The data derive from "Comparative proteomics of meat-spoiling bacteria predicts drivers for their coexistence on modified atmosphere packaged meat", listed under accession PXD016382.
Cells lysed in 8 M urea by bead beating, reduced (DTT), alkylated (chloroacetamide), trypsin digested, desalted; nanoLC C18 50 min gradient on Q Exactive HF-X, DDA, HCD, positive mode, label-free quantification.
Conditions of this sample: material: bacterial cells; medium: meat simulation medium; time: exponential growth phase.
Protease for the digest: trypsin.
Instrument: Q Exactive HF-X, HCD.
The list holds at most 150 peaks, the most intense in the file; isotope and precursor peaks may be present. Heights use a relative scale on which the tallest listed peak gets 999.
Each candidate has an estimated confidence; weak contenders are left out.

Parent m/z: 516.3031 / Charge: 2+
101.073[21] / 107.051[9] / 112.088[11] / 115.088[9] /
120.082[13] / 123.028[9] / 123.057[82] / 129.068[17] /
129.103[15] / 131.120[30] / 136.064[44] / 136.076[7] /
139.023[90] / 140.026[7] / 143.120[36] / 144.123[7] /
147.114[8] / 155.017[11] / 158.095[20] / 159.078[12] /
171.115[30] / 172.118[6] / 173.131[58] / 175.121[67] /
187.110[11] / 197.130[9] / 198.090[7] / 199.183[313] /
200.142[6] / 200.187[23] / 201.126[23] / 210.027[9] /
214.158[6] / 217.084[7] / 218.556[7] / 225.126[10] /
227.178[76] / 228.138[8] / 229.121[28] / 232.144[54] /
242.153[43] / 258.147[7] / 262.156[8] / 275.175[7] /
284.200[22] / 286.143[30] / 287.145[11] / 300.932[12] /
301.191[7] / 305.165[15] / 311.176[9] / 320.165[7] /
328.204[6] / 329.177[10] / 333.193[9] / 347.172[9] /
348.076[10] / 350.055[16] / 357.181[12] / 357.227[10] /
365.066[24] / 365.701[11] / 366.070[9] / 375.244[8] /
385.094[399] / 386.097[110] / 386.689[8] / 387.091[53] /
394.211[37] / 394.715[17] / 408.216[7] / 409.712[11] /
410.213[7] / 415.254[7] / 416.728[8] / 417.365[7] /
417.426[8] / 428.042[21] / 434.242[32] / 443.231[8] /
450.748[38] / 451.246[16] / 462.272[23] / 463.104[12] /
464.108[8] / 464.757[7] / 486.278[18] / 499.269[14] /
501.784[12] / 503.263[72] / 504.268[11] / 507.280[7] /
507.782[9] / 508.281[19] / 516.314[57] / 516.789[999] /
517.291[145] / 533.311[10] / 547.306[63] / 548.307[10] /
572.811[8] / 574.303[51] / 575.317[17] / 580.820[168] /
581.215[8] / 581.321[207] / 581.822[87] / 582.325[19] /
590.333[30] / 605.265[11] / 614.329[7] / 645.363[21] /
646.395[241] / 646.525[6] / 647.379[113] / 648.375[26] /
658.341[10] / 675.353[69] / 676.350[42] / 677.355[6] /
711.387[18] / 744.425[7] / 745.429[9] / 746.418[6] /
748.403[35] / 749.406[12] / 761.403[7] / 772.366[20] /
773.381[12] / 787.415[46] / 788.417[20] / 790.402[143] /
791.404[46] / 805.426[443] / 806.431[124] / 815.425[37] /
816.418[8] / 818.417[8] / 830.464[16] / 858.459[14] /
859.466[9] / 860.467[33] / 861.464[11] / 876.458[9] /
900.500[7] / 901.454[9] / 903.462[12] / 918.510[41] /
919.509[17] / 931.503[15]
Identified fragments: {"175.121": "y1 +R", "232.144": "y2 +G", "333.193": "y3 +T", "434.242": "y4 +T", "533.311": "y5 +V", "590.333": "y6 +G", "748.403": "y8 +TG", "805.426": "y9 +G", "918.510": "y10 +I", "227.178": "b2 +II", "284.200": "b3 +G", "158.095": "y1-NH3", "365.701": "y8-H2O^2", "787.415": "y9-H2O", "394.211": "y9-H2O^2", "900.500": "y10-H2O", "199.183": "a2", "258.147": "int(GVT)", "112.088": "Imm-R-NH3", "200.187": "a2 iso1", "394.715": "y9-H2O^2 iso1", "749.406": "y8 iso1", "788.417": "y9-H2O iso1", "806.431": "y9 iso1", "919.509": "y10 iso1"}
Peptide call: IIGTGGVTTGR (near certain)
Modifications: none
Elemental formula: C43H78N14O15
Precursor error: +14.1 ppm
Cleavages seen: 9 of 10
Observed mass: 1030.592 Da
Residues the ladder does not order: T4-G5
Likely interfering peptide: GALDTAGVDGR [z=2] - b2 129.068, b3 242.153, y3 347.172, b4 357.181, y5 503.263, y6 574.303, y7 675.353, y9 903.462